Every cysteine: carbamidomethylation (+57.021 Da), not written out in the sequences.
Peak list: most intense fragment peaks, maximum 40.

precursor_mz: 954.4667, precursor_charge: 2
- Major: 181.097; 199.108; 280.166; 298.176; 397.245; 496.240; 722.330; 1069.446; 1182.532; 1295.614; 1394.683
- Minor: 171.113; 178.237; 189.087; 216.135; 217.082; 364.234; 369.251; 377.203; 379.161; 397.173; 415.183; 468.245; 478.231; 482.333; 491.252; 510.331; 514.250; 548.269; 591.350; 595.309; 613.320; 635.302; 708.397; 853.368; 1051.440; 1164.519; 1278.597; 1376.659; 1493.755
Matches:
  SEPTVVIIDTMSSGNTEK [almost certain, 99%]
PTMs: none; Formula: C79H134N20O32S; Share of listed intensity explained: 91%; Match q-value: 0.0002; Protein: MOG interacting and ectopic P-granules protein 1 (LOC113495618, A0A7E5VPI2); Organism: Trichoplusia ni
What each peak is:
  171.11 int PT-CO
  181.10 int PT-H2O
  189.09 a2
  199.11 int PT
  217.08 b2
  280.17 int PTV-H2O
  298.18 int PTV
  377.20 y3
  397.17 b4-H2O
  397.25 int PTVV
  415.18 b4
  491.25 y4
  496.24 b5-H2O
  510.33 int PTVVI
  514.25 b5
  548.27 y5
  595.31 b6-H2O
  613.32 b6
  635.30 y6
  708.40 b7-H2O
  722.33 y7
  853.37 y8
  1051.44 y10-H2O
  1069.45 y10
  1164.52 y11-H2O
  1182.53 y11
  1278.60 y12-NH3
  1295.61 y12
  1394.68 y13
  1493.76 y14

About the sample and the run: The study's record names Spodoptera frugiperda and Trichoplusia ni. The sample: strain: High Five; material: cells; extract: tryptic peptides, high pH reversed-phase prefractionated; method: MaxQuant Andromeda peak list, HCD FTMS. Protein digestion was performed with trypsin. These are deconvoluted peaks, so an ion of higher charge, the precursor included, can appear at its 1+ m/z.